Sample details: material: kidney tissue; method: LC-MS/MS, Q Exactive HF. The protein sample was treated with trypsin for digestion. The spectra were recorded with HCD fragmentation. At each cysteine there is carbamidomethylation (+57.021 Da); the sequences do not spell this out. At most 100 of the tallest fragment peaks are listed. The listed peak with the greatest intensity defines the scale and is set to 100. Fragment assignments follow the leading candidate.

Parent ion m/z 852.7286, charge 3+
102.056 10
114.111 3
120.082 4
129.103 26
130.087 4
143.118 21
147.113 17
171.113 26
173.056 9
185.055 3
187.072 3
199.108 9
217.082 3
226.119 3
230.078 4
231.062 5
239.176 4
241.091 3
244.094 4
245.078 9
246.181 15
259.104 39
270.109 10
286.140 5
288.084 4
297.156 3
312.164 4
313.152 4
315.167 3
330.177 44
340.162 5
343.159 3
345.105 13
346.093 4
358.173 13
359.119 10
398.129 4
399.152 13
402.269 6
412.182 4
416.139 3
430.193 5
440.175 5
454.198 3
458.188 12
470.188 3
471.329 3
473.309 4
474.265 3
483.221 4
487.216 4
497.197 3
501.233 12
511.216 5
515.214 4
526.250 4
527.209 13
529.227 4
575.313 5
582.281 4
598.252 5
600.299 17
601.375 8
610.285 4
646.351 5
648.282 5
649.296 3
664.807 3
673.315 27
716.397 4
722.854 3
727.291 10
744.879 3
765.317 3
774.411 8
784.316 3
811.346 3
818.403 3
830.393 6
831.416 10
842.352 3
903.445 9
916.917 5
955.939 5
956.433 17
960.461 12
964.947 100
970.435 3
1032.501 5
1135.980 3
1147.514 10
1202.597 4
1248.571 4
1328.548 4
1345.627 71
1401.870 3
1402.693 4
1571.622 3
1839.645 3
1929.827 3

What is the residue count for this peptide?
25 residues.

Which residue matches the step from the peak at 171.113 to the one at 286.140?
A residue mass of 115.027, that of asparagine (N) with deamidation, matches the observed gap of 115.027.

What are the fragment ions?
102.056 (Imm-E); 129.103 (y1-18); 130.087 (y1-17); 143.118 (a2); 147.113 (y1); 171.113 (b2); 230.078 (int(GDG)); 244.094 (int(AN[Deamidated]G)); 246.181 (y2); 270.109 (int(PGD)); 286.140 (b3); 288.084 (int(N[Deamidated]GD)); 315.167 (a4); 343.159 (b4); 345.105 (int(N[Deamidated]GDG)); 359.119 (int(DDQ)); 399.152 (int(PGDE)); 402.269 (y4); 430.193 (a5); 440.175 (b5-18); 458.188 (b5); 473.309 (y5); 487.216 (a6); 497.197 (b6-18); 501.233 (int(ENKE)); 515.214 (b6); 527.209 (int(PGDEQ)); 601.375 (y6); 610.285 (b7-18); 716.397 (y7); 830.393 (y15(2+)); 831.416 (y8); 955.939 (y18-18(2+)); 956.433 (y18-17(2+)); 960.461 (y9); 964.947 (y18(2+)); 1202.597 (y11); 1402.693 (y13)

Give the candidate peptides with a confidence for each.
VAN[Deamidated]GDGIPGDEQAENKEDDQAGVVK
P(correct): 0.99